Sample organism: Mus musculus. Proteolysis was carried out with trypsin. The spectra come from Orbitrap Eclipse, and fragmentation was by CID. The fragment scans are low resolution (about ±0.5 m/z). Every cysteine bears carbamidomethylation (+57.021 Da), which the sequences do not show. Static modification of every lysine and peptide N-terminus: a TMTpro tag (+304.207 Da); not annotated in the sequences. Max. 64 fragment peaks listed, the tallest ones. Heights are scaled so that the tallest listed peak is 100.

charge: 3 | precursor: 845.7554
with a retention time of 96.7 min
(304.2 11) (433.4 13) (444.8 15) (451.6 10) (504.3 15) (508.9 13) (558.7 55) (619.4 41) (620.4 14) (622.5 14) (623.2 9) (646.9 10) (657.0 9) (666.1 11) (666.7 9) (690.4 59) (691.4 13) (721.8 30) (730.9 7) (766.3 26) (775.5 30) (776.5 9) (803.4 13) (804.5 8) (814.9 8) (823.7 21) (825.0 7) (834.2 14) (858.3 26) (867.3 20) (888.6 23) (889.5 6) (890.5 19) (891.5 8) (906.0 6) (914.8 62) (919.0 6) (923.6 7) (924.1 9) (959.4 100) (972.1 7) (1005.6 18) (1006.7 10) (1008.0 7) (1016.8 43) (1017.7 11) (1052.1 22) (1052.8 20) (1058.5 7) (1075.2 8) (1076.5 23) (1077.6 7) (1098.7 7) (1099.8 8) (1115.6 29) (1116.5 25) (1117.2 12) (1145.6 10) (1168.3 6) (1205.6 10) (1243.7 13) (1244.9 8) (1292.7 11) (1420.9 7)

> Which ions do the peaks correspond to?
304.2 y2 +ER, 433.4 y3 +E, 504.3 y4 +A, 690.4 y6 +AD, 803.4 y7 +L, 890.5 y8 +S, 1005.6 y9 +D, 1076.5 y10 +A, 1205.6 y11 +E, 1292.7 y12 +S, 646.9 y12^2, 1420.9 y13 +Q, 775.5 b4, 888.6 b5 +L, 444.8 b5^2, 508.9 b6^2 +Q, 1115.6 b7 +V, 558.7 b7^2, 1243.7 b8 +Q, 622.5 b8^2, 666.1 b9^2 +S, 766.3 b11^2 +EA, 823.7 b12^2 +D, 867.3 b13^2 +S, 923.6 b14^2 +L, 959.4 b15^2 +A, 1016.8 b16^2 +D, 1052.1 b17^2 +A, 1058.5 y10-H2O, 1098.7 b7-NH3, 721.8 b10-H2O^2, 858.3 b13-H2O^2, 914.8 b14-H2O^2, 619.4 y5 or a3, 691.4 y6+i, 776.5 b4+i, 804.5 y7+i, 889.5 b5+i, 891.5 y8+i, 1006.7 y9+i, 1077.6 y10+i, 1116.5 b7+i, 1244.9 b8+i

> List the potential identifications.
NDLQLQVQSEADSLADAEER - high

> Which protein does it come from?
Myosin-1 (Myh1, Q5SX40), residues 892 to 911 (not unique: other genes encoding it, 1).

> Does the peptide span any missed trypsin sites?
No, none.